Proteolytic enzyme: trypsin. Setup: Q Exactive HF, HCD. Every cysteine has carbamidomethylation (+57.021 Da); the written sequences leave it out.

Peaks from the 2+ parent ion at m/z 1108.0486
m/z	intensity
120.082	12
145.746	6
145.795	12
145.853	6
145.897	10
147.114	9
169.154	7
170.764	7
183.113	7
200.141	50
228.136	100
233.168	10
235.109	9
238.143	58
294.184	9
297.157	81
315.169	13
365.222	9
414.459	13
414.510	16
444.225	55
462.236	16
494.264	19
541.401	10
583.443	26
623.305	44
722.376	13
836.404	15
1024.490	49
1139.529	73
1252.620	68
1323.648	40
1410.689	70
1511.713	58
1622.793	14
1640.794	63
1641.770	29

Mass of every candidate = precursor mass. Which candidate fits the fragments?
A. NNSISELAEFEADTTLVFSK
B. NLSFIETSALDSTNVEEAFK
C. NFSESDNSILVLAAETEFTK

The answer is B. b and y ions with a match: 1 for A, 17 for B and 1 for C.

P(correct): 99%
Matched peaks: 228.136 b2; 297.157 b3-H2O; 1139.529 y10; 1410.689 y13; 1252.620 y11; 1640.794 y15; 1511.713 y14; 444.225 b4-H2O; 200.141 a2; 1024.490 y9; 623.305 y5; 1323.648 y12; 494.264 y4; 462.236 b4; 836.404 y7; 1622.793 y15-H2O; 722.376 y6; 315.169 b3; 120.082 Imm-F; 235.109 SF internal; 365.222 y3; 294.184 y2; 147.114 y1